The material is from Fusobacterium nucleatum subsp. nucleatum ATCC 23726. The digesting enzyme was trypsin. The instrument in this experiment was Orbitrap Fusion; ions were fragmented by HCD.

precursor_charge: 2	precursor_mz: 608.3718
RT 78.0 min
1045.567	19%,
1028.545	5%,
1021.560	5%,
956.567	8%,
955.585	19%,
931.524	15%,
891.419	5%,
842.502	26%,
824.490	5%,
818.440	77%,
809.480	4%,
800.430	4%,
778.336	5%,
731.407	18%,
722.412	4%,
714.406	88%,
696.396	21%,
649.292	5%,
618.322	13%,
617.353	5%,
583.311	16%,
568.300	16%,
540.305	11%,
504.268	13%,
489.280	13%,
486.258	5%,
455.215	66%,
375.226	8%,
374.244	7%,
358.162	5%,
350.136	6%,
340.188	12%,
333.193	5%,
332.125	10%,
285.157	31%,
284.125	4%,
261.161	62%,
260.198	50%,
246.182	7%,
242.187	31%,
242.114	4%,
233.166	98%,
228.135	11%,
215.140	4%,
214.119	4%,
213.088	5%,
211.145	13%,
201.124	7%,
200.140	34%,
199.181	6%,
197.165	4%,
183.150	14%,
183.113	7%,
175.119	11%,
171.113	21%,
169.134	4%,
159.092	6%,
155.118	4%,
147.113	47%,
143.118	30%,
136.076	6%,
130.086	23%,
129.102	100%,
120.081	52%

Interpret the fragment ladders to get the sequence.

The precursor has m/z 608.3718 and charge 2+, which gives a neutral mass of 1214.729 Da.

y fragments, read from the C-terminus, starting with one water and one proton (19.018):
y1 147.113: +128.095 = K
y2 260.198: +113.085 = L/I
y3 375.226: +115.028 = D
y4 504.268: +129.042 = E
y5 617.353: +113.085 = L/I
y6 714.406: +97.053 = P
y7 842.502: +128.096 = K
y8 955.585: +113.083 = L/I
Whole peptide (MH+) minus the last y ion: 260.15 = possibly F + L/I

Here is the b series, read from the N-terminus and starting from a proton (1.007):
b2 261.161: +260.154 = possibly F + L/I
b3 374.244: +113.083 = L/I

Sequence with mass gaps: {260.154}LKPLEDLK. L = Leu or Ile.

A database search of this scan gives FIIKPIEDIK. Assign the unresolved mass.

260.154 = FI (calculated 260.152)
The peptide's calculated mass is 1214.727 Da.

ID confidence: 99%
Fragment matches:
  120.08 immonium F
  129.10 y1-H2O
  130.09 y1-NH3
  147.11 y1
  183.15 internal PI-CO
  211.15 internal PI
  233.17 a2
  242.19 y2-H2O
  260.20 y2
  261.16 b2
  340.19 internal PIE
  358.16 internal IED
  374.24 b3
  375.23 y3
  455.22 internal PIED
  486.26 y4-H2O
  504.27 y4
  568.30 internal PIEDI
  617.35 y5
  696.40 y6-H2O
  714.41 y6
  824.49 b7-NH3
  842.50 y7
  955.59 y8
Apparently also in the isolation window: AVNISLENLSR, charge 2, m/z 608.34; its peaks: b2 171.11, y1 175.12, b3 285.16, y4 489.28, y5 618.32, y6 731.41, y7 818.44, y8 931.52, y9 1045.57